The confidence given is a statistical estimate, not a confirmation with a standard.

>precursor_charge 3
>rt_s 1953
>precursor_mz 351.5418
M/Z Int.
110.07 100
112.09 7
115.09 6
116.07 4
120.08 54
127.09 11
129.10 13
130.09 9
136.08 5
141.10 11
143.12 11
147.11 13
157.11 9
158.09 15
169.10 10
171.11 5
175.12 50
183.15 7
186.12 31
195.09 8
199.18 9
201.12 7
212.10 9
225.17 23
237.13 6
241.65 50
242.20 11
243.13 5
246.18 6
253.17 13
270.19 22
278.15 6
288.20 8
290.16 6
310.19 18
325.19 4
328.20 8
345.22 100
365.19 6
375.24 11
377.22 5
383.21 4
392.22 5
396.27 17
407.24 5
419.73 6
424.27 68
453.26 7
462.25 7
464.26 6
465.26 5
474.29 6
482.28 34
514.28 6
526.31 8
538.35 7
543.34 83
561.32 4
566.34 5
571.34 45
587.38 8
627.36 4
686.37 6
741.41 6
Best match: RLPGFHGLR
Estimated confidence: confident
Modifications: none | Elemental formula: C48H77N17O10 | Protein: Platelet-derived growth factor receptor beta (PDGFRB, P09619) | Organism: Homo sapiens | Order not shown by the fragments: R1-L2
Assignments: imm H (110.07), imm R-NH3 (112.09), imm F (120.08), b2-NH3++ (127.09), internal-GL-CO (143.12), y1-H2O (157.11), y1-NH3 (158.09), internal-GL (171.11), y1 (175.12), internal-HG (195.09), y4++ (241.65), a2 (242.20), b2-NH3 (253.17), b2 (270.19), y2 (288.20), y3-NH3 (328.20), y3 (345.22), b7++ (383.21), y7++ (392.22), a4 (396.27), b4-NH3 (407.24), b4 (424.27), y4-NH3 (465.26), y4 (482.28), a5 (543.34), b5 (571.34), y6 (686.37)

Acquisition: Origin (species): Homo sapiens. The fragments were produced by HCD.